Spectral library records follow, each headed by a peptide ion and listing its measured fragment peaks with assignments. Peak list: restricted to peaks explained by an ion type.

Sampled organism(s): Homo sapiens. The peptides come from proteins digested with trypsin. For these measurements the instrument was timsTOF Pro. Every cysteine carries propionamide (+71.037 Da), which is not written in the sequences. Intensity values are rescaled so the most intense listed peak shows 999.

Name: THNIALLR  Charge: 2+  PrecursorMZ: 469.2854
239.114	34	b2
252.110	21	internal HN
271.176	23	y2-NH3
288.201	18	y2
299.173	60	internal NIA
336.134	12	b3-NH3
353.156	89	b3
365.191	21	internal HNI
384.261	39	y3-NH3
401.292	27	y3
410.248	22	y7-NH3²⁺
412.258	29	internal NIAL
418.763	154	y7²⁺
460.278	14	prec-H2O²⁺
460.770	33	prec-NH3²⁺
466.239	21	b4
472.324	191	y4
537.275	20	b5
585.408	232	y5
682.425	107	y6-NH3
699.451	999	y6
836.505	11	y7
Probability correct: 0.99